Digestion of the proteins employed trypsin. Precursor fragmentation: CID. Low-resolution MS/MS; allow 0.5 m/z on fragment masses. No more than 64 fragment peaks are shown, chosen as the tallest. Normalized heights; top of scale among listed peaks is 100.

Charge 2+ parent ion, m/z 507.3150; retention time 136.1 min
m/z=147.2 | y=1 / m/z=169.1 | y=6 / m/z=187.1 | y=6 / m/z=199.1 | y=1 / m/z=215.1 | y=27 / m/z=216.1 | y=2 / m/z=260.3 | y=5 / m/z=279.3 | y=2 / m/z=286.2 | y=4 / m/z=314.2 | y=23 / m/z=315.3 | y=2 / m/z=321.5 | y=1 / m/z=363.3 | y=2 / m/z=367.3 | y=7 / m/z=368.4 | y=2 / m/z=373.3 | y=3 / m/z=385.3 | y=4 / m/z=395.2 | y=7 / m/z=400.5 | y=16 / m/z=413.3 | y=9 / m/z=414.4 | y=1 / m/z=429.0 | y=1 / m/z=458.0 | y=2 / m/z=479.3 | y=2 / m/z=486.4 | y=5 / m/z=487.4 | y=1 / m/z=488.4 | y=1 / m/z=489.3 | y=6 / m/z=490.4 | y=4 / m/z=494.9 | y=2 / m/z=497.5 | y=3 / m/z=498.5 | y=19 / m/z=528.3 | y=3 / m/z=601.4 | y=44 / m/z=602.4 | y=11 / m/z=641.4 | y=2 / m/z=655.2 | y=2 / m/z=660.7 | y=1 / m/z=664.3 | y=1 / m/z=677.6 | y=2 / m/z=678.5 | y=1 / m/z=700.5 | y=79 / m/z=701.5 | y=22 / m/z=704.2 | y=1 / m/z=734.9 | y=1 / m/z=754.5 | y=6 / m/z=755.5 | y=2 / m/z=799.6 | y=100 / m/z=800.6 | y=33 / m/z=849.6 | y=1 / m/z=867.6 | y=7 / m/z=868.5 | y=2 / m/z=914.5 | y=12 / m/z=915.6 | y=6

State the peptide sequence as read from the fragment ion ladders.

The precursor ion at m/z 507.3150 carries charge 2+, so its neutral mass is 1012.615 Da.

y ladder, read from the C-terminal end, beginning with water plus a proton (19.018):
y1 147.2: +128.2 = K/Q
y2 260.3: +113.1 = L/I
y3 373.3: +113.0 = L/I
y4 486.4: +113.1 = L/I
y5 601.4: +115.0 = D
y6 700.5: +99.1 = V
y7 799.6: +99.1 = V
y8 914.5: +114.9 = D
Subtracting the last y ion from MH+: 99.1 = V

Series: b; read from: N-terminus; start: a proton (1.007):
b2 215.1: +214.1 = a gap that may be D + V, or L/I + T (this step gives no order)
b3 314.2: +99.1 = V
b4 413.3: +99.1 = V
b5 528.3: +115.0 = D
b6 641.4: +113.1 = L/I
b7 754.5: +113.1 = L/I
b8 867.6: +113.1 = L/I
Delta (MH+ - H2O - last b): 128.0 = K/Q

The match is VDVVDLLLK (calculated mass 1012.617 Da). Note that the steps do not separate L from I or K from Q.

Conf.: 99%
Fragment ions: 147.2 y1 | 187.1 a2 | 215.1 b2 | 260.3 y2 | 286.2 a3 | 314.2 b3 | 373.3 y3 | 385.3 a4 | 395.2 b4-H2O | 400.5 y7²⁺ | 413.3 b4 | 414.4 b4+i | 458.0 y8²⁺ | 486.4 y4 | 487.4 y4+i | 498.5 prec-H2O²⁺ | 528.3 b5 | 601.4 y5 | 602.4 y5+i | 641.4 b6 | 700.5 y6 | 701.5 y6+i | 754.5 b7 | 755.5 b7+i | 799.6 y7 | 800.6 y7+i | 867.6 b8 | 868.5 b8+i | 914.5 y8 | 915.6 y8+i